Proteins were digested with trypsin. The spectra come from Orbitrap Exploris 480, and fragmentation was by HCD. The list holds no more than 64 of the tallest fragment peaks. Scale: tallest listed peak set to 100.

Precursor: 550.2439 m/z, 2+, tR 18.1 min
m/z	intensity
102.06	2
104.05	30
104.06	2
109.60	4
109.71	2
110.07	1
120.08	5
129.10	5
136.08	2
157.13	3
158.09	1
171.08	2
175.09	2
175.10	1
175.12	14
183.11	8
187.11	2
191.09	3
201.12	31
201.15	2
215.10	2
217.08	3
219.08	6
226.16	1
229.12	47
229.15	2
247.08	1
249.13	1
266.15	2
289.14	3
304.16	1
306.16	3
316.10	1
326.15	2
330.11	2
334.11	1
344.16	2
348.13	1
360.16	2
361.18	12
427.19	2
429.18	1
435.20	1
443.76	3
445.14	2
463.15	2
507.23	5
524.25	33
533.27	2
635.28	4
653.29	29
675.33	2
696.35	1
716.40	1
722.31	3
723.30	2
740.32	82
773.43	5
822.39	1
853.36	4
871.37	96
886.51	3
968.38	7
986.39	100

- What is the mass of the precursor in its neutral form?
  Taking the proton mass 1.00728 off the m/z and then multiplying by 2 gives 1098.473 Da.

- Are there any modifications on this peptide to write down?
  No, nothing to report.

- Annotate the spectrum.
  986.39 = y8 | 871.37 = y7 | 740.32 = y6 | 229.12 = b2 | 524.25 = y4 | 201.12 = a2 | 104.05 = Imm-M | 653.29 = y5 | 175.12 = y1 | 361.18 = y3 | 968.38 = y8-H2O | 219.08 = int(MS) | 507.23 = y4-NH3 | 853.36 = y7-H2O | 635.28 = y5-H2O | 191.09 = int(MS-CO) | 722.31 = y6-H2O | 217.08 = int(SE) | 136.08 = Imm-Y | 330.11 = int(MSE-H2O) | 344.16 = y3-NH3 | 463.15 = int(DMSE) | 102.06 = Imm-E | 723.30 = y6-NH3 | 360.16 = b3 | 427.19 = y7-H2O²⁺ | 429.18 = b4-H2O | 348.13 = int(MSE) | 158.09 = y1-NH3 | 247.08 = int(DM) | 304.16 = y2 | 334.11 = int(DMS)

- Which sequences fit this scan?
  IDMSEYGER
Confidence in the match: 0.99

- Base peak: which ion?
  That peak, m/z 986.39, is y8: the last 8 residues (DMSEYGER), charge 1+.

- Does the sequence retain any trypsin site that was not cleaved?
  None.